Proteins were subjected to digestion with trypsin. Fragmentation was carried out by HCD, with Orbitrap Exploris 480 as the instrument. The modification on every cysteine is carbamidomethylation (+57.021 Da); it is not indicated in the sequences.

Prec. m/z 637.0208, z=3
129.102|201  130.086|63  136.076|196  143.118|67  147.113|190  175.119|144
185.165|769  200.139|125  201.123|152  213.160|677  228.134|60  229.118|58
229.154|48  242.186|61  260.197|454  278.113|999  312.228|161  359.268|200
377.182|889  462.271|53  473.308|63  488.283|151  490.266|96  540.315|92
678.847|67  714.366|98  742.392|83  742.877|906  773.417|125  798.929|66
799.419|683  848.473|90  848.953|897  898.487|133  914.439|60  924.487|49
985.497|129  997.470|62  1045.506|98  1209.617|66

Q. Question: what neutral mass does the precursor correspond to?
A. By the relation M = (m/z − 1.00728) × 3, M is 1908.041 Da.

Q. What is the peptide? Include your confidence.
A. IVVIGATNRPDAVDQ(+0.98)ALR (prob. 0.95)

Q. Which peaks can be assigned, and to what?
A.
y1	175.119
a2	185.165
b2	213.160
b3	312.228
y4	488.283
y12++	678.847
y13++	714.366
y14++	742.877
y7	773.417
y15++	799.419
y16++	848.953
y17++	898.487
y9	985.497

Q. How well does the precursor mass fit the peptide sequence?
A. The theoretical value, m/z 637.0216, yields a relative error of -1.2 ppm.

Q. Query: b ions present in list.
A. b2 and b3.

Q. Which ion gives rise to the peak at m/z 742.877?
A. Assignment for m/z 742.877: y14++, i.e. the last 14 residues (GATNRPDAVDQALR), charge 2+.